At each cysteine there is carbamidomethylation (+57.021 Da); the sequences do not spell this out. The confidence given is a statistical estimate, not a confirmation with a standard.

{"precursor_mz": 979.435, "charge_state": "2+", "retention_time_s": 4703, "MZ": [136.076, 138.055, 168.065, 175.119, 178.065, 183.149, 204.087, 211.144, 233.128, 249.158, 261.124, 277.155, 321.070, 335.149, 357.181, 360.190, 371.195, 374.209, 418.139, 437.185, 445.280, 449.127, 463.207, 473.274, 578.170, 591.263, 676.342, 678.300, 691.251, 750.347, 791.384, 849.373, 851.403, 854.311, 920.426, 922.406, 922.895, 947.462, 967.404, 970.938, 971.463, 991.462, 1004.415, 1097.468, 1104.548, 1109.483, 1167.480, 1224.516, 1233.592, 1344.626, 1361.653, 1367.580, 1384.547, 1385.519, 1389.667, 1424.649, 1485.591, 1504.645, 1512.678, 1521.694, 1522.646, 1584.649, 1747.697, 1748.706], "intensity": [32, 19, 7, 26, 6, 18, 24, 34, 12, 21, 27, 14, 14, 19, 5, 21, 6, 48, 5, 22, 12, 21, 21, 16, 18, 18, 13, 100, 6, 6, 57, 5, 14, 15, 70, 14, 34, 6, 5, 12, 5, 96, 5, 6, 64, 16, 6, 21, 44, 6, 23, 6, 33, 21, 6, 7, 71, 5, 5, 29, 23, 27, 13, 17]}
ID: LPYVTCDEETFNDQAR (confidence 99%)
Modified residues: only the fixed ones
Molecular formula: C83H124N22O31S
Matched intensity: 33%
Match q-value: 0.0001
Residues the ladder does not order: F11-D13, Q14-A15
Peak identities:
136.076  immonium Y
175.119  y1
183.149  a2
211.144  b2
360.190  internal-PYV
374.209  b3
445.280  a4
473.274  b4
750.347  y6
849.373  b7
851.403  y7
922.895  y15(2+)
1109.483  y9
1224.516  y10
1384.547  y11
1485.591  y12
1584.649  b13
1747.697  y14
1748.706  y14+i

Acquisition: The proteins underwent trypsin digestion.